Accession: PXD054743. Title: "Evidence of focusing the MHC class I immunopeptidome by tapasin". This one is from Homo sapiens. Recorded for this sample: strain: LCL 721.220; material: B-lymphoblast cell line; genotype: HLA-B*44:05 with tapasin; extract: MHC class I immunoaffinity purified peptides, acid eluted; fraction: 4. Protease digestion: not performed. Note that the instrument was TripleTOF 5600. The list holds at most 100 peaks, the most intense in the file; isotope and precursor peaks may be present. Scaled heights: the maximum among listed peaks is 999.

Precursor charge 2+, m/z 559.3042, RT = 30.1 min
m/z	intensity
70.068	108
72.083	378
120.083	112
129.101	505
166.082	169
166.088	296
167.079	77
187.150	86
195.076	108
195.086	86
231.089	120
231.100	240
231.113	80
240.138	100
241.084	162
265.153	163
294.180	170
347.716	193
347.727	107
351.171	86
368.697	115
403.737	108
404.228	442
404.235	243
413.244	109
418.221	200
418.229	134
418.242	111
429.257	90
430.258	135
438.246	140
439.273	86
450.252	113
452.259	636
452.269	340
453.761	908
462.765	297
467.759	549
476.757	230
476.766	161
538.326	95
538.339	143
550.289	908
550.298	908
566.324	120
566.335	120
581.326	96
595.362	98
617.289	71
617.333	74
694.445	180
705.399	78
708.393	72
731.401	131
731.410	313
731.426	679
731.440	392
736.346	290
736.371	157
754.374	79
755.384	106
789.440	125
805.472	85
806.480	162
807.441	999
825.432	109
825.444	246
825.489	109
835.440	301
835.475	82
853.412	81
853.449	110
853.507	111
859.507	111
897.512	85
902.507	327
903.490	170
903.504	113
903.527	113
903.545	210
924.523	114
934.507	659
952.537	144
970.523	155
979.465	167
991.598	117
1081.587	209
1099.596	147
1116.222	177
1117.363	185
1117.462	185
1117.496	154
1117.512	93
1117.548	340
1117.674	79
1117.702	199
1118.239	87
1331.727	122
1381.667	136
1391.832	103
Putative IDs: {"EEKPRNVVF": "almost certain, 98%"}
PTMs: none; Chemical formula: C50H80N14O15; Mass error: +1.0 ppm; Matched intensity: 29%; Backbone bonds with an ion: 5 of 8; Source protein: Heat shock 70 kDa protein 4 (HSPA4, P34932); Position in protein: 192-200; Organism: Homo sapiens; Measured neutral mass: 1116.594 Da; Order taken from the database: P4-N6
Peak assignments: 166.088: y_1+ | 265.153: y_2+ | 731.426: y_6+ | 859.507: y_7+ | 430.258: y_7++ | 754.374: b_6+ | 853.449: b_7+ | 952.537: b_8+ | 476.766: b_8++ | 617.333: y_5-NH3+ | 241.084: b_2-H2O+ | 736.371: b_6-H2O+ | 368.697: b_6-H2O++ | 835.440: b_7-H2O+ | 418.221: b_7-H2O++ | 934.507: b_8-H2O+ | 467.759: b_8-H2O++ | 231.100: a_2+ | 924.523: a_8+ | 550.298: precursor-H2O++ | 566.335: internal-PRNVV | 70.068: immonium P | 72.083: immonium V | 120.083: immonium F